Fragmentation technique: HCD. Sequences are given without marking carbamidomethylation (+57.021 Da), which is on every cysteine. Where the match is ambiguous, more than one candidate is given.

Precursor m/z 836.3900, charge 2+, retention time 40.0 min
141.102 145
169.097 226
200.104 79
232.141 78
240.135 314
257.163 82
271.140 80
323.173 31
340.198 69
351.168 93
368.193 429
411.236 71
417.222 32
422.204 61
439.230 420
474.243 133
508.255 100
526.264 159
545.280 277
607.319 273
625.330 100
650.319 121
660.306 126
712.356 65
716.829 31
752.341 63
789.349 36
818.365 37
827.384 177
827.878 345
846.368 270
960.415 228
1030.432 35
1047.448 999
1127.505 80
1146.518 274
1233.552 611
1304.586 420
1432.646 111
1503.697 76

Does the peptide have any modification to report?
No, there is none to report.

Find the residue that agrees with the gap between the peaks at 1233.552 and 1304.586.
Taking the difference yields 71.034, in agreement with alanine (A), residue mass 71.037.

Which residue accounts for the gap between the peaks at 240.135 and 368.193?
Gap of 128.058 observed, consistent with residue mass 128.059 for glutamine (Q).

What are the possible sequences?
PAAQASVSNGEDAGGGAGR [confident]

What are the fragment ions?
141.10 a2 | 169.10 b2 | 200.10 AQ internal | 232.14 y2 | 240.14 b3 | 271.14 AAQ internal | 340.20 a4 | 351.17 b4-NH3 | 368.19 b4 | 411.24 a5 | 417.22 y5 | 422.20 b5-NH3 | 439.23 b5 | 474.24 y6 | 508.26 b6-H2O | 526.26 b6 | 545.28 y7 | 607.32 b7-H2O | 625.33 b7 | 660.31 y8 | 712.36 b8 | 716.83 y16++ | 752.34 y17++ | 789.35 y9 | 827.38 precursor-H2O++ | 827.88 precursor-NH3++ | 846.37 y10 | 960.42 y11 | 1030.43 y12-NH3 | 1047.45 y12 | 1127.51 b12 | 1146.52 y13 | 1233.55 y14 | 1304.59 y15 | 1432.65 y16 | 1503.70 y17

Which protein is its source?
Ubiquitin domain-containing protein UBFD1 (UBFD1, O14562), residues 65 to 83.

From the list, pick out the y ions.
y2, y5, y6, y7, y8, y9, y10, y11, y12, y13, y14, y15, y16 and y17.

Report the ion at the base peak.
The peak at m/z 1047.448 belongs to y12, i.e. the last 12 residues (SNGEDAGGGAGR), charge 1+.